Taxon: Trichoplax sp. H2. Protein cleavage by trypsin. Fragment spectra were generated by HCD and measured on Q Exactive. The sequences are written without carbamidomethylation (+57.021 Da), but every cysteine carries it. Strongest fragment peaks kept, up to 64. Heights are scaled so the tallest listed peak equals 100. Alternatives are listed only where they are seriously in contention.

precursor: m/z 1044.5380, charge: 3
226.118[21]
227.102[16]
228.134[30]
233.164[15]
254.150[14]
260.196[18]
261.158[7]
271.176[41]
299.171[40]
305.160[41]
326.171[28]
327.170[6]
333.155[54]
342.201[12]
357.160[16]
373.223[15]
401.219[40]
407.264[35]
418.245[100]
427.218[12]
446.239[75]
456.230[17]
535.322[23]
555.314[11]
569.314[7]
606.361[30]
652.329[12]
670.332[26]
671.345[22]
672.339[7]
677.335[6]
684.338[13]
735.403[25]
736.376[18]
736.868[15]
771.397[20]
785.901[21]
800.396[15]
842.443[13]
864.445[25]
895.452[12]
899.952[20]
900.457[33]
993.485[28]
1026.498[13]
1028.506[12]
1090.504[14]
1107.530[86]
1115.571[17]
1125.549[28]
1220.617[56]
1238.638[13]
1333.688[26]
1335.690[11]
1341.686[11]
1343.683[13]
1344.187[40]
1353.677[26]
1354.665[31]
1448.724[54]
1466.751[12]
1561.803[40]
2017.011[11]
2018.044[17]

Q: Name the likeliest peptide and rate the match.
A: LGGAFPEVTKDPQMVIDIINEEEAQFLK [almost certain, 99%]

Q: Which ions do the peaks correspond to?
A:
- 418.245: a5
- 1107.530: y9
- 446.239: b5
- 1220.617: y10
- 333.155: internal-GGAF
- 1448.724: y12
- 271.176: a4
- 1561.803: y13
- 299.171: b4
- 1344.187: y23(2+)+i
- 407.264: y3
- 900.457: b17(2+)+i
- 1354.665: b25-17(2+)
- 228.134: b3
- 606.361: y5
- 326.171: internal-PEV
- 993.485: y8
- 1333.688: y11
- 735.403: y6
- 864.445: y7
- 535.322: y4
- 226.118: internal-PQ
- 785.901: b15(2+)
- 771.397: b8
- 899.952: b17(2+)
- 260.196: y2
- 1115.571: b11
- 456.230: internal-PQMV
- 357.160: internal-PQM
- 227.102: internal-PE
- 233.164: internal-FL-28
- 1090.504: y9-17
- 1343.683: y23(2+)
- 842.443: b16(2+)
- 684.338: internal-PQMVID
- 427.218: internal-PEVT
- 342.201: internal-IDI
- 555.314: internal-PEVTK
- 2017.011: y17
- 672.339: b7
- 569.314: internal-PQMVI
- 261.158: internal-FL